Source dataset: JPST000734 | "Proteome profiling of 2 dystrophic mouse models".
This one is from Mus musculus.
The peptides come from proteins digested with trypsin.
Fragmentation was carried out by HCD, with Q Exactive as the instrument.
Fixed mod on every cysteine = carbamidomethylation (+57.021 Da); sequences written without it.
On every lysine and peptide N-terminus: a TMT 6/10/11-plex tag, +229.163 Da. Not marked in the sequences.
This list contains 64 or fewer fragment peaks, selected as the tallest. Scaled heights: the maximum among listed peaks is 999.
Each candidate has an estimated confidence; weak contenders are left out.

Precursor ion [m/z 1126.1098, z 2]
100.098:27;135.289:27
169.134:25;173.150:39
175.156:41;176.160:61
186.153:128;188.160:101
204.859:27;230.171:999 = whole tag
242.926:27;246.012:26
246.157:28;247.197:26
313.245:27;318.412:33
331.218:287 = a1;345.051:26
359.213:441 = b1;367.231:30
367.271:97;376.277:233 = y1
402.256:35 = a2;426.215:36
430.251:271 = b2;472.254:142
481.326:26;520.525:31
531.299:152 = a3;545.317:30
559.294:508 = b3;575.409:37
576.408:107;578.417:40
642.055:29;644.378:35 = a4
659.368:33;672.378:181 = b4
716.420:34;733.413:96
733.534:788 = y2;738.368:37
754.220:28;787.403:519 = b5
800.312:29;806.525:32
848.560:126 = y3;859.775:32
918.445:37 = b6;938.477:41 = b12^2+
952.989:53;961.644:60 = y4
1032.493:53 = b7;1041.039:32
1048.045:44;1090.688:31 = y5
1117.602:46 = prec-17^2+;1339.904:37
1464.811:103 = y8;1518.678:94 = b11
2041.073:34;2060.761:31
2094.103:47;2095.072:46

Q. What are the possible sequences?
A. EAELDMNEELDKK (almost certain)